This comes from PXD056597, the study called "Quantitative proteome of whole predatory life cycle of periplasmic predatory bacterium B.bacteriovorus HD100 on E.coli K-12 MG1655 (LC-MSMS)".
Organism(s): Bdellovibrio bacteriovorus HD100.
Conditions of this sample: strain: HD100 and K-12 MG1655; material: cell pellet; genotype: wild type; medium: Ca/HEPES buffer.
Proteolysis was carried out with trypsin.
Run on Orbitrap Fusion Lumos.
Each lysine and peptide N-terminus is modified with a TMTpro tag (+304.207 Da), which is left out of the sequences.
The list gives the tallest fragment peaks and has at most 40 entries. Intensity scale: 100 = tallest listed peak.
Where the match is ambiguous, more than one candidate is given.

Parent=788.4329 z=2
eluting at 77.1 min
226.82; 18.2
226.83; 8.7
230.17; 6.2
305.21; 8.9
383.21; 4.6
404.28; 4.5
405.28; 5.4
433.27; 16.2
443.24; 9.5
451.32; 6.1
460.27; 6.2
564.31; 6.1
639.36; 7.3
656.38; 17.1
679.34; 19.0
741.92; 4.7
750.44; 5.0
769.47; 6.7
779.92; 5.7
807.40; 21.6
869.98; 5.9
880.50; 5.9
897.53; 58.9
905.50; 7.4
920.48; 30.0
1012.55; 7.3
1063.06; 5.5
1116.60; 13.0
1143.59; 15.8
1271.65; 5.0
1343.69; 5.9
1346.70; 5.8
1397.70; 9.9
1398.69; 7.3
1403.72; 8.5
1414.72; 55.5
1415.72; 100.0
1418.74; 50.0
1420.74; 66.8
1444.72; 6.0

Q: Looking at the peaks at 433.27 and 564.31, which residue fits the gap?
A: Between the peaks lies a gap of 131.04, matching methionine (M), for which the residue mass is 131.04.

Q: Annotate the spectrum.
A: 897.53 (y7+); 920.48 (b5+); 807.40 (b4+); 679.34 (b3+); 656.38 (y5+); 433.27 (b1+); 1143.59 (y9+); 1116.60 (b7+); 443.24 (y3-NH3+); 305.21 (tag ion); 639.36 (y5-NH3+); 1012.55 (y8+); 769.47 (y6+); 460.27 (y3+); 564.31 (b2+); 880.50 (y7-NH3+); 779.92 (prec-NH3++); 405.28 (a1+); 383.21 (internal PVW)

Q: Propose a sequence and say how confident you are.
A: QMDQLPVWVR, 0.99